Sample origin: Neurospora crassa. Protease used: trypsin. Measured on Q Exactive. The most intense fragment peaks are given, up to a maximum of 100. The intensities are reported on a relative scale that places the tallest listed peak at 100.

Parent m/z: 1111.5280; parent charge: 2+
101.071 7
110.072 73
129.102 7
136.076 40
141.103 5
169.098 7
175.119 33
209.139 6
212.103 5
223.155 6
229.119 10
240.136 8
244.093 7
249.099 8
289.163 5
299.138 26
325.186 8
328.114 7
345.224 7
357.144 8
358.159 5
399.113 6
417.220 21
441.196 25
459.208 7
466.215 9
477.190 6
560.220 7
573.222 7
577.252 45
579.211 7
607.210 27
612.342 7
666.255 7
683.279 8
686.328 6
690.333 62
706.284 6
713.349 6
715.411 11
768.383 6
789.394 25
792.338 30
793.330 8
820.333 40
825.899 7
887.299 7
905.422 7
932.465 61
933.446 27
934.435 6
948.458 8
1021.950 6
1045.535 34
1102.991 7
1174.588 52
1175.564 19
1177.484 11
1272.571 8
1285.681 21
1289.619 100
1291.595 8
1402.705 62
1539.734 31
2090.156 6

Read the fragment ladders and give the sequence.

The neutral mass is 2221.041 Da for the 2+ precursor at m/z 1111.5280.

Here is the y series, read from the C-terminus and starting from water plus a proton (19.018):
y1 175.119: +156.101 = R
y2 289.163: +114.044 = N
y3 417.220: +128.057 = Q
y4 577.252: +160.032 = C(+57.02)
y5 690.333: +113.081 = L/I
y6 789.394: +99.061 = V
y7 932.465: +143.071 = E(+14.02)
y8 1045.535: +113.070 = L/I
y9 1174.588: +129.053 = E
y10 1289.619: +115.031 = D
y11 1402.705: +113.086 = L/I
Remainder from the last y ion to MH+: 819.34 = an unresolved gap

b series | from N-terminus | start H+ (1.007):
b 683.279: +682.272 = an unresolved gap
b 820.333: +137.054 = H
b 1177.484: +357.151 = an unresolved gap

What the steps support is (682.272 Da)HLDELE[+14.0157]VLC[+57.0215]QNR; they leave the rest open. Leu and Ile weigh the same, so both are written L.

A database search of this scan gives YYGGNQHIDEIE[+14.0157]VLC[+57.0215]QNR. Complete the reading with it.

682.272 = YYGGNQ (calculated 682.271)
Its calculated mass is 2221.022 Da, and the precursor gives 2221.041.

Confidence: 90%
Annotation: 101.071 [imm(Q)], 110.072 [imm(H)], 136.076 [imm(Y)], 175.119 [y1], 229.119 [internal-ID], 289.163 [y2], 299.138 [a2], 358.159 [internal-IDE], 417.220 [y3], 560.220 [y4-17], 577.252 [y4], 666.255 [b6-17], 683.279 [b6], 690.333 [y5], 789.394 [y6], 792.338 [a7], 820.333 [b7], 825.899 [y13-17(2+)], 932.465 [y7], 948.458 [y16(2+)], 1045.535 [y8], 1102.991 [p-17(2+)], 1174.588 [y9], 1177.484 [b10], 1272.571 [b11-18], 1289.619 [y10], 1402.705 [y11], 1539.734 [y12]